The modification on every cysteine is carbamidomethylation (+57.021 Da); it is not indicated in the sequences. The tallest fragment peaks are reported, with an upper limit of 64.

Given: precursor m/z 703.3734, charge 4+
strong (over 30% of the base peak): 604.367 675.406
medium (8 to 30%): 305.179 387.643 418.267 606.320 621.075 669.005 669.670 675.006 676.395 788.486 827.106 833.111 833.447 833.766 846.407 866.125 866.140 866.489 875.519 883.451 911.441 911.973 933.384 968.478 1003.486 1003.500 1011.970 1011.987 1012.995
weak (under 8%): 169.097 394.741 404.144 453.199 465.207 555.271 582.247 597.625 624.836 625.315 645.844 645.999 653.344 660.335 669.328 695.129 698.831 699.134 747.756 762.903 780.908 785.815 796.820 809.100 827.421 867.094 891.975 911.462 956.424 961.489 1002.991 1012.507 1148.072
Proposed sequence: DVVGPDVIKPGTHGSTFGGNSLASVIASK
How sure: 90%
Alternative assignments: none in contention
Molecular formula: C123H200N34O41 | Precursor error: +1.2 ppm | Matched intensity: 46% | Backbone bonds with an ion: 10 of 28 | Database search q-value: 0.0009 | Protein: ornithine aminotransferase (NEF87_004673, A0ABY6HXY3) | Location: 288-316
Annotation: 305.179 y3, 394.741 y8(2+), 418.267 y4, 604.367 y6, 645.999 b20(3+), 675.006 b21(3+), 675.406 y7, 780.908 b16(2+), 788.486 y8, 833.111 y26(3+), 833.447 y26(3+) 13C, 866.125 y27(3+), 875.519 y9, 911.462 b19(2+), 968.478 b20(2+), 1002.991 b21-H2O(2+), 1003.486 b21-NH3(2+), 1003.500 b21-H2O(2+) 13C, 1011.987 b21(2+)

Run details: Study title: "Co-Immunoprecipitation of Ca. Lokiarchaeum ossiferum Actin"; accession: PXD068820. Organism: Candidatus Lokiarchaeum ossiferum. Cleavage enzyme: trypsin. The experiment used timsTOF HT as its mass spectrometer.